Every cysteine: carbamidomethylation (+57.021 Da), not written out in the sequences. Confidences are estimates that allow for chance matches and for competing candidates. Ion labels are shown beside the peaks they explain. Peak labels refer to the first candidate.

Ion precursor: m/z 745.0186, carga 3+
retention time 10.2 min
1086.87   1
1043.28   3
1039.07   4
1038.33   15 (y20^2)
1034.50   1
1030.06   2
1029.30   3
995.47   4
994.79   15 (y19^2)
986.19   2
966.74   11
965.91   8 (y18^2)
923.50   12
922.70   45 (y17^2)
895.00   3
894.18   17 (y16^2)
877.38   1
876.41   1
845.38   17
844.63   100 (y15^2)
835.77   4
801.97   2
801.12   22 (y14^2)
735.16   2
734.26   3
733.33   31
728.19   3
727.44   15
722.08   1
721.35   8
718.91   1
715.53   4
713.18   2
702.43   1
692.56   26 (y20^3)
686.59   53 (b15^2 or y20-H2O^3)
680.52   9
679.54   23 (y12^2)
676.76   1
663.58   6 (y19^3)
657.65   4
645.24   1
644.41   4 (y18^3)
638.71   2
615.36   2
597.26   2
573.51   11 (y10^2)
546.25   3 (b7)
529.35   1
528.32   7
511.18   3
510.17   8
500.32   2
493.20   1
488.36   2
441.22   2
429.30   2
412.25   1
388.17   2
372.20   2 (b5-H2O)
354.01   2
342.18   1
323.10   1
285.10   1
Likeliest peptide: ASSGSGVSNEPDAVNRQESVSR
Confidence: almost certain
Alternative assignments: none close
PTMs: none
Precursor mass error: -1.2 ppm
Matched intensity: 64%
Protein: Uncharacterized protein (Tb05.1P6.850, Q57ZP1)
Position in protein: 604-625
Species: Trypanosoma brucei
Precursor neutral mass: 2232.034 Da

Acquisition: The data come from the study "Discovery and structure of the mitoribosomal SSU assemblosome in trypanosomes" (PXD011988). Origin (species): Trypanosoma brucei brucei TREU927. Sample conditions: strain: TREU927; material: affinity-purified mitoribosomal small subunit assembly intermediate. Digestion: trypsin. Analysis was carried out on LTQ Orbitrap Elite. Fragments were measured at unit resolution, so match them within 0.5 m/z.